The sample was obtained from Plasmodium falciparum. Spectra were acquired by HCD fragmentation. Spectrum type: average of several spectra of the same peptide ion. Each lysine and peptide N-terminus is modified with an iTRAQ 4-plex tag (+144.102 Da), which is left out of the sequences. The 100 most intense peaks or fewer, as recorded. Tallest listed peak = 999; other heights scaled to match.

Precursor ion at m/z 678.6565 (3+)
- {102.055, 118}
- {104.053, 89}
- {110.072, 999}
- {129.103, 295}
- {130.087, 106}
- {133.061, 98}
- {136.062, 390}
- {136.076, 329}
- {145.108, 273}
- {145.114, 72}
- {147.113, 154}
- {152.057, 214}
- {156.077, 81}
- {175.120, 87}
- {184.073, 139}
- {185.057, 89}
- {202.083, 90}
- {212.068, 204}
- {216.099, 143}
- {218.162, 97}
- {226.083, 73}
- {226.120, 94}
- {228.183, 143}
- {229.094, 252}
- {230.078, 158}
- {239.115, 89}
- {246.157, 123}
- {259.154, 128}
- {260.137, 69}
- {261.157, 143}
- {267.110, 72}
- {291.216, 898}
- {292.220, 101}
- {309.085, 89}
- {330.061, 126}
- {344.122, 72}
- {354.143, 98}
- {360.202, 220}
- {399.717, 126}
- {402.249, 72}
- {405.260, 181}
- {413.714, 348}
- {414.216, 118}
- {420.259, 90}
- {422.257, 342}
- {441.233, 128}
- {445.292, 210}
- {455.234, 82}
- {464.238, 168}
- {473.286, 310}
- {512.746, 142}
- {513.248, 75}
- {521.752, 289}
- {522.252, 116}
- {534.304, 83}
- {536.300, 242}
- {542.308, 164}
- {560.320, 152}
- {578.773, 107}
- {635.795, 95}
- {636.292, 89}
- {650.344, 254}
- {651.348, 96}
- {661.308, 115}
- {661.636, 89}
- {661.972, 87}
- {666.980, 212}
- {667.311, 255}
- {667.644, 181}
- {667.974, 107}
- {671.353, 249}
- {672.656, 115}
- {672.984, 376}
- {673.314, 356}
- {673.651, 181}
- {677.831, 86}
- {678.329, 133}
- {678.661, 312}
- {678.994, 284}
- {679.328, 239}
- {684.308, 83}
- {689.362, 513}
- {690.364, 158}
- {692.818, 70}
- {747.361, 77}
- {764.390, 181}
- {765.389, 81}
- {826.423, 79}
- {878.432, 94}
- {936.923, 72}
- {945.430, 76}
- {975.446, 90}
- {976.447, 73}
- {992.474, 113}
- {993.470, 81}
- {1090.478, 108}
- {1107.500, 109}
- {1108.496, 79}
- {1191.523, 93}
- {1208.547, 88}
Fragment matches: 291.216 -> y1, 422.257 -> y2, 536.300 -> y3, 650.344 -> y4, 764.390 -> y5, 878.432 -> y6, 992.474 -> y7, 1107.500 -> y8, 1208.547 -> y9, 246.157 -> b1, 360.202 -> b2, 473.286 -> b3, 560.320 -> b4, 689.362 -> b5, 826.423 -> b6, 413.714 -> b6(2+), 464.238 -> b7(2+), 521.752 -> b8(2+), 578.773 -> b9(2+), 635.795 -> b10(2+), 692.818 -> b11(2+), 260.137 -> y3-17(2+), 747.361 -> y5-17, 975.446 -> y7-17, 1090.478 -> y8-17, 1191.523 -> y9-17, 542.308 -> b4-18, 671.353 -> b5-18, 455.234 -> b7-18(2+), 512.746 -> b8-18(2+), 684.308 -> b11-17(2+), 218.162 -> a1, 445.292 -> a3, 672.656 -> p-18(3+), 672.984 -> p-17(3+), 678.661 -> p(3+), 202.083 -> DN-28 internal, 229.094 -> NN internal, 230.078 -> DN internal, 239.115 -> HT internal, 267.110 -> EH internal, 344.122 -> DNN internal, 354.143 -> SEH internal, 102.055 -> imm E, 104.053 -> imm M, 110.072 -> imm H, 145.108 -> intact tag, 292.220 -> y1 isotope, 414.216 -> b6(2+) isotope, 513.248 -> b8-18(2+) isotope, 522.252 -> b8(2+) isotope, 636.292 -> b10(2+) isotope, 651.348 -> y4 isotope, 673.314 -> p-17(3+) isotope, 673.651 -> p-17(3+) 2nd isotope, 678.994 -> p(3+) isotope, 679.328 -> p(3+) 2nd isotope, 690.364 -> b5 isotope, 765.389 -> y5 isotope, 976.447 -> y7-17 isotope, 993.470 -> y7 isotope, 1108.496 -> y8 isotope
Proposed peptides:
1. TNISEHTDNNNNNMK 99%
Modified residues: only the fixed ones; Matched intensity: 69%; Residues the ladder does not order: none